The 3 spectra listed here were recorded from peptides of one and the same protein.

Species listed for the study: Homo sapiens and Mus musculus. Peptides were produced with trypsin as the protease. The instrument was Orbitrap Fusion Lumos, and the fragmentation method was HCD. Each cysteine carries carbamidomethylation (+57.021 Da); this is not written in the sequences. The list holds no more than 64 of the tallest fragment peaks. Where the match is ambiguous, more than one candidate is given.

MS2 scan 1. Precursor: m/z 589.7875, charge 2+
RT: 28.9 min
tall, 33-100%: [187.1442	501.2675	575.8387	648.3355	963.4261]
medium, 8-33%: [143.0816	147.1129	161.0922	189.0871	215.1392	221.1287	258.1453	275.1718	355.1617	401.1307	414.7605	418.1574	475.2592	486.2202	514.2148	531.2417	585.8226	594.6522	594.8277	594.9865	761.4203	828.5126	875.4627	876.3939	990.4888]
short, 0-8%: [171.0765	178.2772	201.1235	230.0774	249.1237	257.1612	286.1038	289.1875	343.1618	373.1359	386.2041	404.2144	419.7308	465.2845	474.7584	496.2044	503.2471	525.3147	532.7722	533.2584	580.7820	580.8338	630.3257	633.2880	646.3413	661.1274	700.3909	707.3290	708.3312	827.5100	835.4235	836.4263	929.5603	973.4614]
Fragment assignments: 147.11 y1 | 161.09 a2 | 171.08 b2-18 | 189.09 b2 | 230.08 internal DN | 257.16 y2-18 | 258.15 y2-17 | 275.17 y2 | 286.10 b3-18 | 343.16 internal DNL | 355.16 internal PEQ | 386.20 y3-18 | 401.13 b4-17 | 404.21 y3 | 418.16 b4 | 501.27 y4 | 503.25 a5 | 514.21 b5-17 | 531.24 b5 | 580.78 prec-18^2 | 630.33 y5-18 | 648.34 y5 | 761.42 y6 | 875.46 y7 | 973.46 y8-17 | 990.49 y8
Call: STDNLFPEQK
Estimated probability: 99%
Not ruled out: none close

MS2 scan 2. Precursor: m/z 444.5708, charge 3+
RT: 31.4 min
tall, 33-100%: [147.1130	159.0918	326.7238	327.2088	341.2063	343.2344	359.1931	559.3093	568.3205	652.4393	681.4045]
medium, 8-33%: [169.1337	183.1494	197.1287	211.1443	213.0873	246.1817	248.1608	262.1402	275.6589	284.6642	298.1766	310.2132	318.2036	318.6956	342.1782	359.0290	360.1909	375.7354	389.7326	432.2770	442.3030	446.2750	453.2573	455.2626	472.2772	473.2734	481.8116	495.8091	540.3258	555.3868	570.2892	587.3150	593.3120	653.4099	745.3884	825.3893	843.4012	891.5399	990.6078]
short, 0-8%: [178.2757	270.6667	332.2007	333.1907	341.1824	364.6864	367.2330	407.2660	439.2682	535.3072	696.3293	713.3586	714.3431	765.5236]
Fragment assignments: 147.11 y1 | 159.09 W immonium | 262.14 y2 | 298.18 internal SLP | 341.18 y3-18 | 342.18 b4-18 | 359.19 y3 | 360.19 b4 | 364.69 y6-17^2 | 455.26 b5-18 | 472.28 y4 | 473.27 b5 | 559.31 y5 | 570.29 b6-17 | 587.32 b6 | 745.39 y6 | 843.40 b8-17
Call: KGSSINWSLPDK
Estimated probability: 99%
Not ruled out: none close
Probable co-eluting peptide: RKGPELPLVPVK (3+, m/z 444.95): 246.18 y2 | 343.23 y3 | 442.30 y4 | 555.39 y5 | 568.32 b5 | 652.44 y6 | 681.40 b6 | 765.52 y7 | 891.54 b8 | 990.61 b9

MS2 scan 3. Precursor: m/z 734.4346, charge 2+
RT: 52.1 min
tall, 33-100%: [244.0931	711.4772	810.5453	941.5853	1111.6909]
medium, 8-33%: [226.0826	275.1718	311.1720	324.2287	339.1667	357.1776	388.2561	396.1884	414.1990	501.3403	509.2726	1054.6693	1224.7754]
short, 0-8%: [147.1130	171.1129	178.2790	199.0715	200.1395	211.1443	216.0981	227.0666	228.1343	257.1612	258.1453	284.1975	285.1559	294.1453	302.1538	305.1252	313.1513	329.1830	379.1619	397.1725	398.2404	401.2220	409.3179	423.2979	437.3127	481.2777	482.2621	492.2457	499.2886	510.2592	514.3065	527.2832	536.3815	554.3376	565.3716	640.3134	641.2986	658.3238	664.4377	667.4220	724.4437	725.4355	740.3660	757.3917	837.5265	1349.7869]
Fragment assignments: 147.11 y1 | 171.11 internal IG | 200.14 internal NI-28 | 211.14 internal PL | 216.10 a2 | 226.08 b2-18 | 227.07 b2-17 | 228.13 internal NI | 244.09 b2 | 257.16 y2-18 | 258.15 y2-17 | 275.17 y2 | 284.20 internal IGL | 285.16 internal NIG | 302.15 internal GLM | 324.23 internal PLL | 329.18 a3 | 339.17 b3-18 | 357.18 b3 | 388.26 y3 | 396.19 b4-18 | 397.17 b4-17 | 398.24 internal NIGL | 401.22 internal GLMV | 414.20 b4 | 423.30 internal VPLL | 437.31 internal PLLI | 499.29 a5 | 501.34 y4 | 509.27 b5-18 | 510.26 b5-17 | 527.28 b5 | 565.37 internal PLLIQ | 640.31 b6-18 | 641.30 b6-17 | 658.32 b6 | 711.48 y6 | 725.44 prec-18^2 | 740.37 b7-17 | 757.39 b7 | 810.55 y7 | 941.59 y8 | 1054.67 y9 | 1111.69 y10 | 1224.78 y11
Call: ENIGLMVPLLIQK
Estimated probability: 99%
Not ruled out: none close

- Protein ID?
  Rho GTPase-activating protein SYDE2 (SYDE2, Q5VT97, Homo sapiens).

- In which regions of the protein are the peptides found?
  KGSSINWSLPDK (508-519), ENIGLMVPLLIQK (825-837), STDNLFPEQK (1037-1046).

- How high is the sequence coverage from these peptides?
  3% coverage, from 35 of 1194 residues.